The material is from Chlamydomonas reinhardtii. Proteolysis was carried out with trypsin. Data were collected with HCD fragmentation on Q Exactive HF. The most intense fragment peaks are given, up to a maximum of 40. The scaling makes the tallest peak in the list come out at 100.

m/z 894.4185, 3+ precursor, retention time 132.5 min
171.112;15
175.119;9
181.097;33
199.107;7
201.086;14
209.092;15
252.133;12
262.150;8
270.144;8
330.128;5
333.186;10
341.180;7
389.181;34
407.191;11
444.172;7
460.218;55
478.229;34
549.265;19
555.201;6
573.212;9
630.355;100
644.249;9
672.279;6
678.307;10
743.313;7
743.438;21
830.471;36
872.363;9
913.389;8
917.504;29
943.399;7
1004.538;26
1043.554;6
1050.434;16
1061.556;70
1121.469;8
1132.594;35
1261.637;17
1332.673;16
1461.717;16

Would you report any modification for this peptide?
Yes. Modification list: cyclisation to pyroglutamate on the N-terminus.

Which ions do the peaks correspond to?
175.119 -> y1 +R, 262.150 -> y2 +S, 333.186 -> y3 +A, 630.355 -> y6 +PSL, 743.438 -> y7 +L, 830.471 -> y8 +S, 917.504 -> y9 +S, 1004.538 -> y10 +S, 1061.556 -> y11 +G, 1132.594 -> y12 +A, 1261.637 -> y13 +E, 1332.673 -> y14 +A, 1461.717 -> y15 +E, 209.092 -> b2 +[Gln->pyro-Glu]-QP, 407.191 -> b4 +PT, 478.229 -> b5 +A, 549.265 -> b6 +A, 678.307 -> b7 +E, 1050.434 -> b10 +DQE, 1121.469 -> b11 +A, 1043.554 -> y11-H2O, 389.181 -> b4-H2O, 460.218 -> b5-H2O, 181.097 -> a2, 171.112 -> internal AV, 199.107 -> internal PT, 201.086 -> internal AE, 252.133 -> internal PTA-H2O, 270.144 -> internal PTA, 330.128 -> internal EAE, 341.180 -> internal PTAA, 444.172 -> internal AEDQ

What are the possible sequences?
[Gln->pyro-Glu]-QPPTAAEDQEAVEAEAGSSSLPSLASR
Chance of being right: 0.99